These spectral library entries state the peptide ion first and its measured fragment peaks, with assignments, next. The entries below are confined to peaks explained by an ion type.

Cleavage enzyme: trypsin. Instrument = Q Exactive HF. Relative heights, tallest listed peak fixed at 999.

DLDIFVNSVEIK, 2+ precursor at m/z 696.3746
- 120.081 338 <F immonium>
- 129.102 180 <y1-H2O>
- 130.087 77 <y1-NH3>
- 147.112 172 <y1>
- 201.123 999 <a2>
- 229.118 573 <b2>
- 260.197 107 <y2>
- 301.150 68 <int VNS>
- 344.144 621 <b3>
- 371.230 105 <y3-H2O>
- 376.185 62 <int DIF>
- 389.239 66 <y3>
- 429.235 59 <int SVEI>
- 575.340 62 <y5>
- 685.358 56 <b6-H2O>
- 689.383 155 <y6>
- 788.452 149 <y7>
- 935.516 264 <y8>
- 1163.628 57 <y10>
Certainty: 0.99

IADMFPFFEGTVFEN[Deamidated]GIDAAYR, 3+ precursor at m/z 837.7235
- 175.119 239 <y1>
- 185.128 130 <b2>
- 217.133 251 <int FP-CO>
- 245.128 351 <int FP>
- 249.123 224 <int FE-CO>
- 277.118 205 <int FE>
- 300.155 432 <b3>
- 318.112 152 <int ADM>
- 321.155 68 <y2-NH3>
- 338.181 92 <y2>
- 392.196 258 <y3-NH3>
- 409.222 141 <y3>
- 465.180 138 <int ADMF>
- 480.256 751 <y4>
- 521.240 233 <int PFFE>
- 550.270 93 <a5>
- 578.260 215 <b5>
- 595.283 424 <y5>
- 679.308 72 <int PFFEGT>
- 708.370 154 <y6>
- 765.388 801 <y7>
- 822.379 73 <b7>
- 862.399 94 <y8-H2O>
- 863.395 144 <y8-NH3>
- 880.415 999 <y8>
- 991.447 173 <y9-H2O>
- 1009.456 493 <y9>
- 1156.525 551 <y10>
Certainty: 0.99